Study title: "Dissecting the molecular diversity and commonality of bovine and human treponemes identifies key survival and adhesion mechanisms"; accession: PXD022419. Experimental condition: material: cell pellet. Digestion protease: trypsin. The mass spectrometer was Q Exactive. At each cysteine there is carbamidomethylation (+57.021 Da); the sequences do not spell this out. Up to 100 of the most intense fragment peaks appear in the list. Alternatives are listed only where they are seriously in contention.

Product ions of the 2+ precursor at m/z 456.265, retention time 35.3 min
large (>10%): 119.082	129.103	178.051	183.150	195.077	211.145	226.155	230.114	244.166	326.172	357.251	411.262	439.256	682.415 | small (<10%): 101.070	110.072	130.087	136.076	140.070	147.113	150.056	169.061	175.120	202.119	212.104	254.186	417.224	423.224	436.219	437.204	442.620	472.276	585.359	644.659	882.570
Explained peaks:
101.070,Imm-Q
129.103,y1-18
130.087,y1-17
147.113,y1
202.119,a2
212.104,b2-18
226.155,y2-18
230.114,b2
244.166,y2
326.172,internal PID
357.251,y3
423.224,b4-17
439.256,internal PIDL
472.276,y4
585.359,y5
682.415,y6
Assignment: TQPIDLPK
Posterior probability: 99%
PTMs: none
Chemical formula: C41H70N10O13
Cleavages seen: 6 of 7
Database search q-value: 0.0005
Source protein: Phospho-sugar mutase (pgcA, A0A0B7H150)
Observed mass: 910.515 Da